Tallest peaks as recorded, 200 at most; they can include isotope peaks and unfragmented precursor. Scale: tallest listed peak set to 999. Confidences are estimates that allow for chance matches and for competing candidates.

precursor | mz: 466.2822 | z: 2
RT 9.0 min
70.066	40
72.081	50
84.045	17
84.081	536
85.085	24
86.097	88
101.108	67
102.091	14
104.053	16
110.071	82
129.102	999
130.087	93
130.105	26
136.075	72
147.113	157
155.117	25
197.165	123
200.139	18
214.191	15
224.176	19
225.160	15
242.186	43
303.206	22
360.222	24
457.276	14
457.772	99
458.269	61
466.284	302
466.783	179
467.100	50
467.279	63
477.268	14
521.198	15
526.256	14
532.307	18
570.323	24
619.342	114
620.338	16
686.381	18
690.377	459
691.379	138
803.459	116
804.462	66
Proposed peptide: KIASTAGGVK (prob. 99%)
Formula: C40H74N12O13 | Calculated mass: 930.5498 Da | Matched intensity: 86% | Cleavages seen: 8 of 9 | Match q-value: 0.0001 | Protein match: E1 ubiquitin-activating enzyme (A0A7M7T829) | Residues: 19-28 | Taxon: Nasonia vitripennis | Measured neutral mass: 930.550 Da
Peak assignments: 72.081 Imm-V, 84.081 Imm-K-NH3, 85.085 Imm-K-NH3 isotope, 86.097 Imm-L/I, 101.108 a1, 129.102 y1-H2O, 130.087 y1-NH3, 130.105 y1-H2O isotope, 147.113 y1, 214.191 a2, 224.176 b2-H2O, 225.160 b2-NH3, 242.186 b2, 303.206 y3, 360.222 y4, 457.276 precursor-H2O²⁺, 457.772 precursor-NH3²⁺, 458.269 precursor-NH3²⁺ isotope, 466.284 precursor²⁺, 466.783 precursor²⁺ isotope, 532.307 y6, 619.342 y7, 686.381 b8, 690.377 y8, 691.379 y8 isotope, 803.459 y9, 804.462 y9 isotope

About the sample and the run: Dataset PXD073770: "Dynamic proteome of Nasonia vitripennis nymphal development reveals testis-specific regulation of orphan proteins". The sample was obtained from Nasonia vitripennis. The proteins underwent trypsin digestion. Tandem mass spectra were obtained on Q Exactive HF.